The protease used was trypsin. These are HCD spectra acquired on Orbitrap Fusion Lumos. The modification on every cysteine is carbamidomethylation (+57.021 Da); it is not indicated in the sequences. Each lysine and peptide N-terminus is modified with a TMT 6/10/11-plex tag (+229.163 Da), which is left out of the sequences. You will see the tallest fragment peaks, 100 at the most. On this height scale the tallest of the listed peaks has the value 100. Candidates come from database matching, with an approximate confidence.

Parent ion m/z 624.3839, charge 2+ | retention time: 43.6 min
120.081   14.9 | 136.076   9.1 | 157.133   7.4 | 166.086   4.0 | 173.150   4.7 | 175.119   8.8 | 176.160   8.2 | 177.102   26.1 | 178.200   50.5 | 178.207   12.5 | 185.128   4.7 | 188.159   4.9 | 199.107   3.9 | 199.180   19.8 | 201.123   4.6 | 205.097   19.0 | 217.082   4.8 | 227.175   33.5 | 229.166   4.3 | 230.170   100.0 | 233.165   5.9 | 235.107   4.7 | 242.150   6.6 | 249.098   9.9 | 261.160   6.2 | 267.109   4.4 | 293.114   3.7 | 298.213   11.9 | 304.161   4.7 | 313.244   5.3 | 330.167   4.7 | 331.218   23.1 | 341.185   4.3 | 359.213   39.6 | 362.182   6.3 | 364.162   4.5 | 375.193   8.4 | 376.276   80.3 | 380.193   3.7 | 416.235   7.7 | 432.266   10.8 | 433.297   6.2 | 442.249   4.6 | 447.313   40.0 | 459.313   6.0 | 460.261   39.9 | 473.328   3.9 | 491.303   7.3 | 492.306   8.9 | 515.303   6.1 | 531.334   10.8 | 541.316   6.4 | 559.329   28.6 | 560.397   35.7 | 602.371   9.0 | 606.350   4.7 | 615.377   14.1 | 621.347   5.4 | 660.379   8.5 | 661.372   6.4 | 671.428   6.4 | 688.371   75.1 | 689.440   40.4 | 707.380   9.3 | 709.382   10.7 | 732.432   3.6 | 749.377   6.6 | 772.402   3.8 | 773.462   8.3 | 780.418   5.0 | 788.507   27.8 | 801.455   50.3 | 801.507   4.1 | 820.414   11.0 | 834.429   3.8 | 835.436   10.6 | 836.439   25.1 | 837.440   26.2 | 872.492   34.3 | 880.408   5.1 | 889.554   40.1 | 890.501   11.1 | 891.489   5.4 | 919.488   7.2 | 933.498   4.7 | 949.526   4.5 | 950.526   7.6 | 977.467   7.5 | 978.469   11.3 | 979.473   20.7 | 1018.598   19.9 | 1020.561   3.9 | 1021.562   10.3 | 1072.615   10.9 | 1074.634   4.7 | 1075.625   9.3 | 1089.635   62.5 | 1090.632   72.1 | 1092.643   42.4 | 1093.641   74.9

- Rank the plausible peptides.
  ETVELAK
Confidence: 99%

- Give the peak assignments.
  376.28 -> y1 +K, 447.31 -> y2 +A, 560.40 -> y3 +L, 689.44 -> y4 +E, 788.51 -> y5 +V, 889.55 -> y6 +T, 359.21 -> b1 +E, 460.26 -> b2 +T, 559.33 -> b3 +V, 688.37 -> b4 +E, 801.46 -> b5 +L, 872.49 -> b6 +A, 671.43 -> y4-H2O, 442.25 -> b2-H2O, 541.32 -> b3-H2O, 331.22 -> a1, 432.27 -> a2, 531.33 -> a3, 660.38 -> a4, 773.46 -> a5, 615.38 -> precursor-H2O 2+, 330.17 -> int. TVE, 230.17 -> whole tag